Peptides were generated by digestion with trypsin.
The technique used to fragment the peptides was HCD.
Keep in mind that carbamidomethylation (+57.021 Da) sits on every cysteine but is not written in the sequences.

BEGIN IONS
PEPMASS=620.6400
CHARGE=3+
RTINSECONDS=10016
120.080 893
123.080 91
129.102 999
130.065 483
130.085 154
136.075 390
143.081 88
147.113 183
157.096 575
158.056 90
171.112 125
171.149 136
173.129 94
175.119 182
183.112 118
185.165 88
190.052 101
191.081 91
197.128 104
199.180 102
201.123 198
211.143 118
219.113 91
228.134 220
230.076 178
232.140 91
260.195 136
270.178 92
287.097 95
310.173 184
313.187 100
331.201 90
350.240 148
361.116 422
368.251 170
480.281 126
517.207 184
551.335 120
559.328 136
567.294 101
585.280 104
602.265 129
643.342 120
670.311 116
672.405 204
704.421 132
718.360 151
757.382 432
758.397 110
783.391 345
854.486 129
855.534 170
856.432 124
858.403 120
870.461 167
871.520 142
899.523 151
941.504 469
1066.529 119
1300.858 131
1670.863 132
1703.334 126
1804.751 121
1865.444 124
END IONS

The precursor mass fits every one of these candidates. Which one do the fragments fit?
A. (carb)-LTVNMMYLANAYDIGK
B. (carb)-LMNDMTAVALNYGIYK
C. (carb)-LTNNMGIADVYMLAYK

The answer is B, (carb)-LMNDMTAVALNYGIYK. Count the b and y ions that match: 2 for A, 9 for B and 4 for C.

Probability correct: 0.90
Fragment matches:
| m/z | ion |
|---|---|
| 129.102 | a1 |
| 130.085 | y1-17 |
| 136.075 | imm Y |
| 147.113 | y1 |
| 157.096 | b1 |
| 310.173 | y2 |
| 361.116 | int MND |
| 480.281 | y4 |
| 517.207 | b4 |
| 643.342 | y5 |
| 757.382 | y6 |
| 870.461 | y7 |
| 941.504 | y8 |